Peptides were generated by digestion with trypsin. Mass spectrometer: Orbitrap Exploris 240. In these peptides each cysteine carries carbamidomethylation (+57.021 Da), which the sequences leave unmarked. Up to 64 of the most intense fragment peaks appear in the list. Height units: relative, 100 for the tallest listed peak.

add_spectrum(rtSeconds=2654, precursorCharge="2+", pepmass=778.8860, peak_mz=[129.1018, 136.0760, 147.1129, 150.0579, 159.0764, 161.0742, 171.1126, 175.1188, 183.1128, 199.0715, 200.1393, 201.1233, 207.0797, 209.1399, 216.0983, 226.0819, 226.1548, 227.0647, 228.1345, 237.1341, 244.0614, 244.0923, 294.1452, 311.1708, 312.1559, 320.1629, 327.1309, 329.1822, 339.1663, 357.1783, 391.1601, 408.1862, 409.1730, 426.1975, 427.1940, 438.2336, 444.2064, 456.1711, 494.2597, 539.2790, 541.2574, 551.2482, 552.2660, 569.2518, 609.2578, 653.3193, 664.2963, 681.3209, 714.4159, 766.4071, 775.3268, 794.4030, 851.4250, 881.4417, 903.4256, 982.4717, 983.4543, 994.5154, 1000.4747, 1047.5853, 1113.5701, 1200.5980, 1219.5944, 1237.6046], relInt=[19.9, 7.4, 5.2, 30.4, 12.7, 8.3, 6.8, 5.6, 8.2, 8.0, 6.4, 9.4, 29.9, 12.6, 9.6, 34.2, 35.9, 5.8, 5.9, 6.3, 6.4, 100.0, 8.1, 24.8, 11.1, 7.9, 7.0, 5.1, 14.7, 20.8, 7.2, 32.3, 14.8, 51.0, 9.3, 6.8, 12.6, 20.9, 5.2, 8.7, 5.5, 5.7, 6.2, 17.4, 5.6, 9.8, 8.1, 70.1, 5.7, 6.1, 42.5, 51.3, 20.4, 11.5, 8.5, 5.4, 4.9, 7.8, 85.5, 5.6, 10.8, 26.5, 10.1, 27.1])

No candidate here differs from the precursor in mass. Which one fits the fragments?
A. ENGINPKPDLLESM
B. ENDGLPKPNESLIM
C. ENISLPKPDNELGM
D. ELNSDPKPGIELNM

The answer is C. Matching b and y ions: 2 for A, 3 for B, 13 for C and 6 for D.

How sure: confident
Fragment assignments: 244.09 (b2+); 1000.47 (y9+); 681.32 (int PKPDNE); 426.20 (b4-H2O+); 775.33 (y7+); 226.15 (int PK); 226.08 (b2-H2O+); 150.06 (y1+); 207.08 (y2+); 1237.60 (b11+); 1200.60 (y11+); 456.17 (int PDNE); 357.18 (b3+); 569.25 (int PDNEL); 339.17 (b3-H2O+); 444.21 (b4+); 1113.57 (y10+); 1219.59 (b11-H2O+); 216.10 (a2+); 201.12 (int IS); 539.28 (b5-H2O+); 903.43 (y8+); 183.11 (int IS-H2O); 320.16 (y3+); 994.52 (b9+); 327.13 (int PDN); 171.11 (int LG); 438.23 (int PKPD); 200.14 (int NI-CO); 228.13 (int NI); 227.06 (b2-NH3+); 982.47 (y9-H2O+); 329.18 (a3+); 983.45 (y9-NH3+)